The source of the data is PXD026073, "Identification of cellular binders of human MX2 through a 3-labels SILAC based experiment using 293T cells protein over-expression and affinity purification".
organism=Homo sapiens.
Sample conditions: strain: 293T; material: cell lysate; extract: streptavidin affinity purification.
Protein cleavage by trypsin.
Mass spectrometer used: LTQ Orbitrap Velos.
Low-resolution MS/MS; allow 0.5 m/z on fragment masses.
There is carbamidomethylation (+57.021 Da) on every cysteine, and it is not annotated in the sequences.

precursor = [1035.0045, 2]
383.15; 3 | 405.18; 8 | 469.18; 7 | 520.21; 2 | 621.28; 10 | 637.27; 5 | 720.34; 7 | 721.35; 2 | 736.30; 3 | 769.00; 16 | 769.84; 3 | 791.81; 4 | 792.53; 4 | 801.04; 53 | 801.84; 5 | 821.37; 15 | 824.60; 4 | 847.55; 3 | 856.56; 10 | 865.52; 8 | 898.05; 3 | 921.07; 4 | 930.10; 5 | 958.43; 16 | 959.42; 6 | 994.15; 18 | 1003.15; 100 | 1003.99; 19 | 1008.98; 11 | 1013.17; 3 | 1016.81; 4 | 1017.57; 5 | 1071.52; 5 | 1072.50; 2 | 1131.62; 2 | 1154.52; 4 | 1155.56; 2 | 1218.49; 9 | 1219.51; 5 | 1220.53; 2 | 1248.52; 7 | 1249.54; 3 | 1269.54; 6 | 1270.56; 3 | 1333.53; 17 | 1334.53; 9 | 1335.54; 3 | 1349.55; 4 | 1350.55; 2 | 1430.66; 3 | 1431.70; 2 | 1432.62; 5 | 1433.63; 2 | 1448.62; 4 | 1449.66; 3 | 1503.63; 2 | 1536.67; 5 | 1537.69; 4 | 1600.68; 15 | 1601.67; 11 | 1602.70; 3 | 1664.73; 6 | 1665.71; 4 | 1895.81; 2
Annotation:
y3 405.18
b4 469.18
y4 520.21
y5 621.28
b6 637.27
y6 720.34
y6 isotope 721.35
b7 736.30
y14(2+) 801.04
y7 821.37
y15-18(2+) 856.56
y15(2+) 865.52
y16(2+) 930.10
y8 958.43
y8 isotope 959.42
y9 1071.52
y9 isotope 1072.50
y10 1218.49
y10 isotope 1219.51
b11 1248.52
b11 isotope 1249.54
y11 1333.53
y11 isotope 1334.53
b12 1349.55
b12 isotope 1350.55
b13-18 1430.66
b13-18 isotope 1431.70
y12 1432.62
y12 isotope 1433.63
b13 1448.62
b13 isotope 1449.66
y13 1503.63
y14 1600.68
y14 isotope 1601.67
b15 1664.73
b15 isotope 1665.71
Candidate: [Delta:H(2)C(2)]-ALEEPAVDM[Oxidation]LHTVTDMVR [0.85]
Mods: an acetaldehyde adduct on the N-terminus and oxidation on M9
Calculated monoisotopic mass: 2067.9969 Da
Cleavages seen: 14 of 17
Taxon: Homo sapiens
Precursor neutral mass: 2067.994 Da